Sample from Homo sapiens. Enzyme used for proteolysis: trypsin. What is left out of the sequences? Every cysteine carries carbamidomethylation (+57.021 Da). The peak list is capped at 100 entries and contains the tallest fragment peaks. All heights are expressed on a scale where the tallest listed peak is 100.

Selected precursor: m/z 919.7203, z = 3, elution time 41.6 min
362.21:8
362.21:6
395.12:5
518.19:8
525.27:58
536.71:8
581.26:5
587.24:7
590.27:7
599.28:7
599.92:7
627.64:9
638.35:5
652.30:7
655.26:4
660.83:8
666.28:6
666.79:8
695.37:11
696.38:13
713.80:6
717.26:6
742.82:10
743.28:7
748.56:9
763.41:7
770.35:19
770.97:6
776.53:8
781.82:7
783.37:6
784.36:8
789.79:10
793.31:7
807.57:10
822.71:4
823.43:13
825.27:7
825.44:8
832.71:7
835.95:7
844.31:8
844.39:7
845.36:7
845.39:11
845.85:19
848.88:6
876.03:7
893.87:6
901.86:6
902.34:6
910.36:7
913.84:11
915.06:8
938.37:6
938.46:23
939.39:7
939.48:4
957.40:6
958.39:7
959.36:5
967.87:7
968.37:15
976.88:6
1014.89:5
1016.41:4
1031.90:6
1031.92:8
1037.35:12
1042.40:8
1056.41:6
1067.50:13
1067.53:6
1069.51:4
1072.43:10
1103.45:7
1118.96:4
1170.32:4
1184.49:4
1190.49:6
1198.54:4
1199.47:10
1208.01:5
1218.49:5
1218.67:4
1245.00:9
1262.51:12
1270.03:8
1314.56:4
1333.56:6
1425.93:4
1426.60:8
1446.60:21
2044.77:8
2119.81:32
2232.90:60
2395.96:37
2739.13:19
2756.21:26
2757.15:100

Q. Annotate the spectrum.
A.
362.21 y_3 +QSK
525.27 y_4 +Y
638.35 y_5 +I
695.37 y_6 +G
823.43 y_7 +Q
938.46 y_8 +D
1067.50 y_9 +E
1426.60 y_12 +DDE
713.80 y_12^2
770.35 y_13^2 +L
1314.56 y_21^2
1218.49 b_9
666.28 b_10^2 +L
1446.60 b_11 +D
910.36 b_14^2 +DEE
967.87 b_15^2 +D
1031.90 b_16^2 +Q
2119.81 b_17 +G
2232.90 b_18 +I
2395.96 b_19 +Y
1262.51 b_20^2 +Q
590.27 y_10-NH3^2
1270.03 y_20-H2O^2
938.37 b_7-H2O
901.86 b_14-NH3^2
959.36 b_15-NH3^2
2044.77 b_16-H2O
1190.49 a_9
2757.15 precursor
666.79 b_10^2 isotope
968.37 b_15^2 isotope

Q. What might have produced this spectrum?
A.
1. EAQRDY[+79.9663]LDFLDDEEDQGIYQSK: high, 98%

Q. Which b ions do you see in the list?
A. b9, b10, b11, b14, b15, b16, b17, b18, b19 and b20.